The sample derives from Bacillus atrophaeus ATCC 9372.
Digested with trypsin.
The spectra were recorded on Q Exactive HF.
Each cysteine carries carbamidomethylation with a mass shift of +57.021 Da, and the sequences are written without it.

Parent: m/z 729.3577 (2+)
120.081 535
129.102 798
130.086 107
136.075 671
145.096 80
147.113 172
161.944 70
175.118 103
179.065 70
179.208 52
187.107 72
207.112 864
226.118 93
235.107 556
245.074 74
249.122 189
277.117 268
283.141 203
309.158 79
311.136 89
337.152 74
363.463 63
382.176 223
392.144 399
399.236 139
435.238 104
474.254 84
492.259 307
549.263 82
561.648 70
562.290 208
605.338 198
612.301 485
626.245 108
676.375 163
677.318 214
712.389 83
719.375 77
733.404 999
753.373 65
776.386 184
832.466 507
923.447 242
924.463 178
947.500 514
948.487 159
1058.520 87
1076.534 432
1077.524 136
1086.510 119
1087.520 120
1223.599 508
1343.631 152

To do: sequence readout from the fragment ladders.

Precursor m/z = 729.3577, charge = 2+, neutral mass = 1456.701 Da.

The y-ion series, read from the C-terminus, with a start of 19.018 (water plus a proton):
y1 147.113: +128.095 = K
y3 435.238: +288.125 = a gap (could be C(+57.02) + K, in either order)
y4 492.259: +57.021 = G
y5 605.338: +113.079 = L/I
y6 676.375: +71.037 = A
y7 733.404: +57.029 = G
y8 832.466: +99.062 = V
y9 947.500: +115.034 = D
y10 1076.534: +129.034 = E
y11 1223.599: +147.065 = F
Last y ion to whole peptide (MH+): 234.11 = a gap (could be A + Y, or F + S, or H + P, in either order)

Beginning at a proton (1.007), read the b ions from the N-terminus:
b2 235.107: +234.100 = a gap (could be A + Y, or F + S, or H + P, in either order)
b3 382.176: +147.069 = F
b5 626.245: +244.069 = a gap (could be D + E, or M(+15.99) + P, in either order)

These singly charged ions give only part of the sequence: [234.100]FEDVGALG[288.125]K. L is written for L/I.

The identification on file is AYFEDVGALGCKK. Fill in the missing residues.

234.100 = AY (calculated 234.100)
288.125 = C(cam)K (calculated 288.126)
The whole peptide comes to 1456.702 Da, against 1456.701 measured.

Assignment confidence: 99%
Peak identities: 147.113 (y1) | 435.238 (y3) | 492.259 (y4) | 605.338 (y5) | 676.375 (y6) | 733.404 (y7) | 832.466 (y8) | 947.500 (y9) | 474.254 (y9++) | 1076.534 (y10) | 1223.599 (y11) | 612.301 (y11++) | 235.107 (b2) | 382.176 (b3) | 626.245 (b5) | 129.102 (y1-H2O) | 130.086 (y1-NH3) | 1058.520 (y10-H2O) | 207.112 (a2) | 245.074 (internal ED) | 249.122 (internal FE-CO) | 277.117 (internal FE) | 283.141 (internal YF-CO) | 311.136 (internal YF) | 392.144 (internal FED) | 120.081 (imm F) | 136.075 (imm Y)
Probably mixed in: GNKVDVVKGEAYFVDSNSVR (3+), giving 175.118 (y1) | 399.236 (b4) | 562.290 (y5) | 677.318 (y6) | 776.386 (y7)